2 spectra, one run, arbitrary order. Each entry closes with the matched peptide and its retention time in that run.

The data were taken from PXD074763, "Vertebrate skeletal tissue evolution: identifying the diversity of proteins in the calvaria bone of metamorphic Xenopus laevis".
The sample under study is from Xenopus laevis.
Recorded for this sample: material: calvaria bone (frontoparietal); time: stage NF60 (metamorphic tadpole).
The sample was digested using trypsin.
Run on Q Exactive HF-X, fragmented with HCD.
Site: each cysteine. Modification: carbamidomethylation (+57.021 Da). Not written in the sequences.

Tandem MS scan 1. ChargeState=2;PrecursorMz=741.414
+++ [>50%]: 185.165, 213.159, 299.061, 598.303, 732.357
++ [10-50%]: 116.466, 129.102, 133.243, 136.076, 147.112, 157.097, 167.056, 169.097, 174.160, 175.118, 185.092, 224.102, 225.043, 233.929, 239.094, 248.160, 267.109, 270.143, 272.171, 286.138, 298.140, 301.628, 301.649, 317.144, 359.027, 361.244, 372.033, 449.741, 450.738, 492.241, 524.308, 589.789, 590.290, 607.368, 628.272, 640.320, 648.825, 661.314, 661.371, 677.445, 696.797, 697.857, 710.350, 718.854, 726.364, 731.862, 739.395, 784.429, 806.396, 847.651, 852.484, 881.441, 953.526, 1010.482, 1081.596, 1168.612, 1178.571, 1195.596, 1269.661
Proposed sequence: VLTSQTLQSYLTK (very high)
Interpreted peaks: 129.102 y1-H2O, 136.076 Y immonium, 147.112 y1, 185.165 a2, 213.159 b2, 248.160 y2, 317.144 internal TSQ, 361.244 y3, 492.241 internal LQSY, 524.308 y4, 739.395 y6, 852.484 y7, 953.526 y8, 1081.596 y9, 1168.612 y10, 1269.661 y11
Retention time: 41.2 min

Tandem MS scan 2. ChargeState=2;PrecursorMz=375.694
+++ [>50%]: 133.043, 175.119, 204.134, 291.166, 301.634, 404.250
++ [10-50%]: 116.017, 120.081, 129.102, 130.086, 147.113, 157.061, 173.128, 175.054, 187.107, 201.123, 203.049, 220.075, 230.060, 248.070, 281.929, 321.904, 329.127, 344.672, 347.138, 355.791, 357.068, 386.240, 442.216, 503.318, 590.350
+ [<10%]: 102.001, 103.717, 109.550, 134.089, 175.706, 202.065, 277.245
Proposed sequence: CSVLSGK (very high)
Interpreted peaks: 129.102 y1-H2O, 130.086 y1-NH3, 133.043 a1, 147.113 y1, 173.128 internal LS-CO, 187.107 y2-NH3, 201.123 internal LS, 204.134 y2, 220.075 a2, 230.060 b2-H2O, 248.070 b2, 291.166 y3, 329.127 b3-H2O, 347.138 b3, 386.240 y4-H2O, 404.250 y4, 442.216 b4-H2O, 503.318 y5, 590.350 y6
Retention time: 14.2 min